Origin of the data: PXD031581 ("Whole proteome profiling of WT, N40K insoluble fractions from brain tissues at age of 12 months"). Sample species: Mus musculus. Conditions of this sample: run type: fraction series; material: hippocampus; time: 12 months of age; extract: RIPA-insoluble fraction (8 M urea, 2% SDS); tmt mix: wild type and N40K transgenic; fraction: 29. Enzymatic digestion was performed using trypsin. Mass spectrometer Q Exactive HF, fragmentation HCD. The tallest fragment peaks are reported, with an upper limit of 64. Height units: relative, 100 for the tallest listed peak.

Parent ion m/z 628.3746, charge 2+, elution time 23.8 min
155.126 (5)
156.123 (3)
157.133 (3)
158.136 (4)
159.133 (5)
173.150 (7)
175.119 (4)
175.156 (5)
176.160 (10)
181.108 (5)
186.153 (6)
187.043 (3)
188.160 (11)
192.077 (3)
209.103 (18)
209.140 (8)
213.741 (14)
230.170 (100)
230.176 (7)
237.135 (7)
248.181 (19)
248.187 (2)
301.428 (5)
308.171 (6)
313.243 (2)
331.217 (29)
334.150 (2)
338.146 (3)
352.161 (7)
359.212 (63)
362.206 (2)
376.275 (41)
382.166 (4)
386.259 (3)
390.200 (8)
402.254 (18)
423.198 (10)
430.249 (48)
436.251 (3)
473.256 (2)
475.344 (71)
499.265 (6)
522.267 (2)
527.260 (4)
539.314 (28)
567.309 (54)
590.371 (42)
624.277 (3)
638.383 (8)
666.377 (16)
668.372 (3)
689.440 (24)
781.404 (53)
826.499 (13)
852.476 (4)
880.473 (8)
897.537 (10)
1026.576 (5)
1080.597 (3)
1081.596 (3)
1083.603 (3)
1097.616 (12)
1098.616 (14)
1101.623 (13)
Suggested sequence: [TMT6plex]-EAHVDVK[TMT6plex] (prob. 99%)
Mods: a TMT 6/10/11-plex tag on the N-terminus and a TMT 6/10/11-plex tag on K7
Calculated monoisotopic mass: 1254.7338 Da
Mass error: +0.7 ppm
Cleavages seen: 6 of 6
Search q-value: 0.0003
Order taken from the database: none
Fragment annotation: y1+ (376.28) | y2+ (475.34) | y3+ (590.37) | y4+ (689.44) | y5+ (826.50) | y6+ (897.54) | b1+ (359.21) | b2+ (430.25) | b3+ (567.31) | b4+ (666.38) | b5+ (781.40) | b6+ (880.47) | a1+ (331.22) | a2+ (402.25) | a3+ (539.31) | a4+ (638.38) | a6+ (852.48) | int. AH-CO (181.11) | int. AH (209.10) | int. HV-CO (209.14) | int. HV (237.14) | int. AHV (308.17) | int. HVD (352.16) | int. AHVD (423.20) | intact tag (230.17)